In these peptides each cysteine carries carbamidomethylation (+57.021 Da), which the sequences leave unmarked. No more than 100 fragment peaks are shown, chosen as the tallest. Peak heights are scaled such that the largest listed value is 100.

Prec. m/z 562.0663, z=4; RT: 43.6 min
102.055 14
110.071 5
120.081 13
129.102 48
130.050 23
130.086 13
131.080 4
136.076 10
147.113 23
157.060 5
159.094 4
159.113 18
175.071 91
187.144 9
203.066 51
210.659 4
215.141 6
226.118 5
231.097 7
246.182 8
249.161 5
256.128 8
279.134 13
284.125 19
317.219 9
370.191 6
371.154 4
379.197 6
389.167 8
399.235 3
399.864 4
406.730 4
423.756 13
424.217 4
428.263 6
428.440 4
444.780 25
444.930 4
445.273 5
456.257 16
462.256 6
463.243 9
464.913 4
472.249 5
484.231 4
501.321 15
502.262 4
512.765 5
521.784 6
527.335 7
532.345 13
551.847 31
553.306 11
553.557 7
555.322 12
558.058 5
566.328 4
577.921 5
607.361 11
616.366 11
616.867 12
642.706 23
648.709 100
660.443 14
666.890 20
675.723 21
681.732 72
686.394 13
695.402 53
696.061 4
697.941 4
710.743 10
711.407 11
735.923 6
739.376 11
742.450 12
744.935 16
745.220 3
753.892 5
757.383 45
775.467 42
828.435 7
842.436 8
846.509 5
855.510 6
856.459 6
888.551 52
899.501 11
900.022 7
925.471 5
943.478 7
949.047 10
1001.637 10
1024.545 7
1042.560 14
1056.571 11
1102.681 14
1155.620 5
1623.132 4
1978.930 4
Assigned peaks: 147.113 y1 +K, 246.182 y2 +V, 317.219 y3 +A, 159.113 y3^2, 532.345 y5 +SK, 660.443 y6 +K, 775.467 y7 +D, 888.551 y8 +I, 444.780 y8^2, 1001.637 y9 +I, 501.321 y9^2, 1102.681 y10 +T, 551.847 y10^2, 616.366 y11^2 +E, 666.890 y12^2 +T, 444.930 y12^3, 695.402 y13^2 +G, 744.935 y14^2 +V, 648.709 y18^3, 681.732 y19^3 +V, 710.743 y20^3 +S, 203.066 b2 +DS, 757.383 b7, 379.197 b7^2, 856.459 b8 +V, 129.102 y1-H2O, 130.086 y1-NH3, 607.361 y11-H2O^2, 686.394 y13-H2O^2, 284.125 b3-H2O, 739.376 b7-H2O, 370.191 b7-H2O^2, 175.071 a2, 187.144 internal TI-CO, 215.141 internal TI, 231.097 internal TE, 389.167 internal GTET, 399.235 internal RLE, 456.257 internal GRLE, 102.055 immonium E, 616.867 y11^2 iso1
Possible peptides:
* DSVGRLEVGTETIIDKSKAVK (confidence 99%)
Chemical formula: C96H169N27O34
Mass error: +1.6 ppm
Share of listed intensity explained: 69%
Bond coverage: 16 of 20
Protein: Hydroxymethylglutaryl-CoA synthase, mitochondrial (HMGCS2, P54868)
Residues: 122-142
Species: Homo sapiens
Observed mass: 2244.236 Da

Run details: The sample under study is from Homo sapiens. The fragmentation method was HCD.